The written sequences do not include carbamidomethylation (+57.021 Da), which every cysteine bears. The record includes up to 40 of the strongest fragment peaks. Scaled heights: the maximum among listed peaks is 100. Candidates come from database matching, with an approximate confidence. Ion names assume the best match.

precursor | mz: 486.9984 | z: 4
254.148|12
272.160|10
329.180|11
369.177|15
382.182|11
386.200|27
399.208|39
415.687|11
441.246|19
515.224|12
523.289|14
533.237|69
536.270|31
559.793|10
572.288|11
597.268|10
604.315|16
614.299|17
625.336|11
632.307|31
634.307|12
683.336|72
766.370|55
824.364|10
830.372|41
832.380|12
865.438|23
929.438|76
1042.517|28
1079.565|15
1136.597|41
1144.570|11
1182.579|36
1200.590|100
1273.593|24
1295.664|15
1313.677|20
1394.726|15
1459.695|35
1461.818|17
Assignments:
y3 +HSR 399.208
y4 +H 536.270
y5 +F 683.336
y6 +M[+15.9949] 830.372
y6++ 415.687
y7 +V 929.438
y8 +L 1042.517
y9++ +T 572.288
y10 +G 1200.590
y11 +L 1313.677
y15++ 865.438
b3 +TNL 329.180
b4 +G 386.200
b5 +M[+15.9949] 533.237
b6 +V 632.307
y3-NH3 382.182
y6-CH4SO 766.370
y9-CH4SO 1079.565
y10-CH4SO 1136.597
y10-H2O 1182.579
y11-H2O 1295.664
y12-H2O 1394.726
b4-NH3 369.177
b5-H2O 515.224
b6-H2O 614.299
internal LGT-H2O 254.148
internal LGT 272.160
Sequence: TNLGM[+15.9949]VLGTLVM[+15.9949]FHHSR
Probability: 0.99
Modified residues: oxidation on M5 and oxidation on M12; Elemental formula: C84H137N25O24S2; Share of listed intensity explained: 81%; Source protein: Paladin (Pald1, P70261); Location: 322-338; Organism: Mus musculus; Neutral mass: 1943.964 Da

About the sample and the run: The sample analysed here came from Mus musculus. Recorded for this sample: treatment: proximity-dependent biotinylation of Lima1 interactors; extract: anti-biotin antibody enrichment of biotinylated peptides. Digestion of the proteins employed trypsin. The instrument used was timsTOF Pro. Fragments with a clear isotope pattern were recalculated as singly charged ions.